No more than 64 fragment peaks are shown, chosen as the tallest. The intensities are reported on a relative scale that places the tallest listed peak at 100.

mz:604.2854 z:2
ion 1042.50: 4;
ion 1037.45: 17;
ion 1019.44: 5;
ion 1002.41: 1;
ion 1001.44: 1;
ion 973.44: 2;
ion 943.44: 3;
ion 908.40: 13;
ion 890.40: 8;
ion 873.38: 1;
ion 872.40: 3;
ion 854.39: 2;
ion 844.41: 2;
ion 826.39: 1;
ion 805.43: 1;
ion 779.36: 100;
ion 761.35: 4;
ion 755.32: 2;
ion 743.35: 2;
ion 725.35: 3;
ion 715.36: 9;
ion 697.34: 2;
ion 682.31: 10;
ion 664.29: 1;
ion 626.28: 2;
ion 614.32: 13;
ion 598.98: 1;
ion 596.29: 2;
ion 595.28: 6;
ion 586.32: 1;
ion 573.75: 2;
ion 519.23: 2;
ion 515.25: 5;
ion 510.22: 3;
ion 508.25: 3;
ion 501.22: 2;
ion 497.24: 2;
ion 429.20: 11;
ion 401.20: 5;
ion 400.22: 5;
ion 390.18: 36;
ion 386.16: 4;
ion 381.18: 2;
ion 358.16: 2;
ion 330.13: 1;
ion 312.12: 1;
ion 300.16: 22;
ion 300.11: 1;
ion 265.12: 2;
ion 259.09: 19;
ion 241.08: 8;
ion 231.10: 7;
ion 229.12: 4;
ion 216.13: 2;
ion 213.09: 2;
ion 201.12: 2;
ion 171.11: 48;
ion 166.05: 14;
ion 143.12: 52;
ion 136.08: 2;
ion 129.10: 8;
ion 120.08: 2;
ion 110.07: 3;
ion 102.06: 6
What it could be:
* AVEEPSSKDVM[Oxidation] - 99%
Molecular formula: C49H82N12O21S; Bonds covered: 8 of 10; Source protein: Chromogranin-A (CHGA, P10645); Position in protein: 120-130; Taxon: Homo sapiens
Identified fragments: 102.06 E immonium | 143.12 a2 | 166.05 y1 | 171.11 b2 | 201.12 y2-CH4SO | 216.13 int(SK) | 229.12 int(VE) | 231.10 int(EE-CO) | 241.08 int(EE-H2O) | 259.09 int(EE) | 265.12 y2 | 300.16 b3 | 358.16 int(VEE) | 381.18 y7-H2O^2+ | 390.18 y7^2+ | 400.22 int(PSSK) | 401.20 a4 | 429.20 b4 | 508.25 y4 | 510.22 y9-H2O^2+ | 515.25 int(PSSKD) | 519.23 y9^2+ | 595.28 y5 | 614.32 int(PSSKDV) | 664.29 y6-H2O | 682.31 y6 | 715.36 y7-CH4SO | 761.35 y7-H2O | 779.36 y7 | 844.41 y8-CH4SO | 890.40 y8-H2O | 908.40 y8 | 943.44 b9 | 1019.44 y9-H2O | 1037.45 y9 | 1042.50 b10

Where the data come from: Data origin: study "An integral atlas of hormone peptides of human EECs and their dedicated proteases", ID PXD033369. The sample under study is from Homo sapiens. Conditions of this sample: genotype: wild type. Was there a digestion step? No, the peptides were measured without protease treatment. Which instrument? Orbitrap Exploris 480.